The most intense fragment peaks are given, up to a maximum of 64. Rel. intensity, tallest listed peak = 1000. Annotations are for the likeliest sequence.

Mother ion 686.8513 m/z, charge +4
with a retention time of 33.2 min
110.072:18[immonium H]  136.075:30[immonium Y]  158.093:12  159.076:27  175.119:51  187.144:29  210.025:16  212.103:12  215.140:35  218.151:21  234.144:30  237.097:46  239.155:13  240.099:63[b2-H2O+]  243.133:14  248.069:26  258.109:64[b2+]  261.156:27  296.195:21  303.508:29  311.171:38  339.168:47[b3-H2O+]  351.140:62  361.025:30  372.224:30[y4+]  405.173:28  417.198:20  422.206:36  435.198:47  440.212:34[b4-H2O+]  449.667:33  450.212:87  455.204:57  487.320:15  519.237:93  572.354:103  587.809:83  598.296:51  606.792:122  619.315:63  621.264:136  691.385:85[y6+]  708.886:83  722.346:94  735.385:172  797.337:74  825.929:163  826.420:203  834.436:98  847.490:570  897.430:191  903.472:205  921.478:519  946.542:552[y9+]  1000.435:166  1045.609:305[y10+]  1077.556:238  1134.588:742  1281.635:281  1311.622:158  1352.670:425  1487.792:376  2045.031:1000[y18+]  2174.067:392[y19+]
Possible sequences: {"EQVTLEPYERDHAMVVGVYRPAGK": 0.90}
Modifications: none
Molecular formula: C121H190N34O37S
Calculated monoisotopic mass: 2743.3752 Da
Explained intensity: 29%
Backbone bonds with an ion: 7 of 23
Order not fixed by the main ion series: E1-Q2, V3-L5, P7-M14, V16-V18, Y19-R20, P21-K24

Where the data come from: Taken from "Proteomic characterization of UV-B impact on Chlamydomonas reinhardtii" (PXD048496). Organism(s): Chlamydomonas reinhardtii. Conditions of this sample: material: cells, membrane-enriched pellet; treatment: control (UV-B blocked); time: 16 h; medium: High Salt Medium. Peptides were generated by digestion with trypsin. The instrument was Q Exactive HF.